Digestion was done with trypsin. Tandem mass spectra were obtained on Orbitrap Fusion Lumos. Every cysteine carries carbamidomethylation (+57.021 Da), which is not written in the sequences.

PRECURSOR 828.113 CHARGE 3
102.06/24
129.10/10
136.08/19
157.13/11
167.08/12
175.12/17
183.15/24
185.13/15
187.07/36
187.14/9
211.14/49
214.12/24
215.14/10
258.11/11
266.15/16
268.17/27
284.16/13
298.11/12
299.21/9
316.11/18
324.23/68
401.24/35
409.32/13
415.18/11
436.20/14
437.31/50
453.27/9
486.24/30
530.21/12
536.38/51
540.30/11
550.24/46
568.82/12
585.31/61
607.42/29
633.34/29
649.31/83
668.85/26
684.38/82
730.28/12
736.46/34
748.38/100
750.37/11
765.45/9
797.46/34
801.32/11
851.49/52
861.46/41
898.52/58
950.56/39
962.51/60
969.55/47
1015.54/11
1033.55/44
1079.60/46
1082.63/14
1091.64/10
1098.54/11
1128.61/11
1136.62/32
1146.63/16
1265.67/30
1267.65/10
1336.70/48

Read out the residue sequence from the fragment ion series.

Precursor record: m/z 828.113 | charge 3+ | neutral mass 2481.317 Da.

Starting from water plus a proton (19.018), the y series reads from the C-terminus:
y1 175.12: +156.10 = R
y3 436.20: +261.08 = tentatively C(+57.02) + T, or M(+15.99) + N, order unknown
y4 550.24: +114.04 = N
y5 649.31: +99.07 = V
y6 748.38: +99.07 = V
y7 861.46: +113.08 = L/I
y8 962.51: +101.05 = T
y9 1033.55: +71.04 = A
y10 1146.63: +113.08 = L/I
Mass difference, last y ion to MH+: 1335.69 = residues not identified by this step

b ladder, starting at 1.007 for a proton, read from the N-terminus:
b2 211.14: +210.13 = tentatively L/I + P, order unknown
b3 324.23: +113.09 = L/I
b4 437.31: +113.08 = L/I
b5 536.38: +99.07 = V
b6 607.42: +71.04 = A
b7 736.46: +129.04 = E
b8 851.49: +115.03 = D
b9 950.56: +99.07 = V
b10 1079.60: +129.04 = E
b11 1136.62: +57.02 = G
b12 1265.67: +129.05 = E
b13 1336.70: +71.03 = A

These singly charged ions give only part of the sequence: [gap 210.13]LLVAEDVEGEALATLVVN[gap 261.08]R. L is written for L/I.

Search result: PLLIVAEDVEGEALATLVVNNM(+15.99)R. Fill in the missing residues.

210.13 Da is PL, whose residues add up to 210.137.
261.08 Da is NM(+15.99), whose residues add up to 261.078.
The whole peptide comes to 2481.315 Da, against 2481.317 measured.

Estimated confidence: 0.99
Peaks accounted for: 102.06 is imm E, 157.13 is internal-AL-CO, 175.12 is y1, 183.15 is a2, 185.13 is internal-AL, 187.07 is internal-EG, 187.14 is internal-TL-CO, 211.14 is b2, 214.12 is internal-VN, 215.14 is internal-TL, 258.11 is internal-GEA, 298.11 is internal-AED-H2O, 316.11 is internal-AED, 324.23 is b3, 409.32 is a4, 415.18 is internal-VAED, 436.20 is y3, 437.31 is b4, 486.24 is y4-CH4SO, 536.38 is b5, 550.24 is y4, 585.31 is y5-CH4SO, 607.42 is b6, 649.31 is y5, 684.38 is y6-CH4SO, 736.46 is b7, 748.38 is y6, 797.46 is y7-CH4SO, 851.49 is b8, 861.46 is y7, 950.56 is b9, 962.51 is y8, 969.55 is y9-CH4SO, 1015.54 is y9-H2O, 1033.55 is y9, 1079.60 is b10, 1082.63 is y10-CH4SO, 1128.61 is y10-H2O, 1136.62 is b11, 1146.63 is y10, 1265.67 is b12, 1336.70 is b13